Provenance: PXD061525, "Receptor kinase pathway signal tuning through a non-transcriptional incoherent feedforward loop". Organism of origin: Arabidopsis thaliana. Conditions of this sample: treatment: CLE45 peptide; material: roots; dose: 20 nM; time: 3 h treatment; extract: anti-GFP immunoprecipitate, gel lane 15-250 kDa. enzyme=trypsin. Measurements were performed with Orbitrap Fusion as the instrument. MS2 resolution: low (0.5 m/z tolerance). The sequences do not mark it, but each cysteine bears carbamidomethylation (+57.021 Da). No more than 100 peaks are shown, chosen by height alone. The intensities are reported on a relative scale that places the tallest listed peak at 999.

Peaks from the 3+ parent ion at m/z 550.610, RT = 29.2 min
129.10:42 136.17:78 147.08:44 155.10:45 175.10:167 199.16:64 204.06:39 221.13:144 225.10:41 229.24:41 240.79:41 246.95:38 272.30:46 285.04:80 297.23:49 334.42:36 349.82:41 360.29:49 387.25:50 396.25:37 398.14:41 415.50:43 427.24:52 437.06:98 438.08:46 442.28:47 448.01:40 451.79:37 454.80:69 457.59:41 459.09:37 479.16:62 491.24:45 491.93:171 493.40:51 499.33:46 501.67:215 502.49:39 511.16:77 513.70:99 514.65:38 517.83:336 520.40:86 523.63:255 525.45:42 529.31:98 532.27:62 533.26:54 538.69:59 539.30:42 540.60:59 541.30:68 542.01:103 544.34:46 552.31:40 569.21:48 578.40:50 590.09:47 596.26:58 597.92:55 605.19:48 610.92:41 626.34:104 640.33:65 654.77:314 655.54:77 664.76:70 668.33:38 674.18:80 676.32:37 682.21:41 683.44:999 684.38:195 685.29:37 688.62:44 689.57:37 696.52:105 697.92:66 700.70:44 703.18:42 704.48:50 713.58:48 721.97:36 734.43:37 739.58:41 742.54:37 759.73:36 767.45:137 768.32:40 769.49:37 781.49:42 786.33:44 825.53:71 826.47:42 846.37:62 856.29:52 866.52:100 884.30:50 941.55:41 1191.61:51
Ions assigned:
175.10: y1 +R
713.58: y6
491.93: y9^2 +VVA
626.34: y12^2 +GPD
654.77: y13^2 +G
437.06: y13^3
683.44: y14^2 +G
501.67: y15^3 +H
285.04: b2 +M[Oxidation]H
668.33: b7
866.52: b9 +VV
696.52: y6-NH3
767.45: b8 or y7-NH3
Likeliest peptide: M[Oxidation]HGGGPDVVAGRPLDR 98%
Modifications: oxidation on M1
Molecular formula: C68H112N24O22S
Intensity explained: 33%
Order not shown by the fragments: G5-D7, G11-D15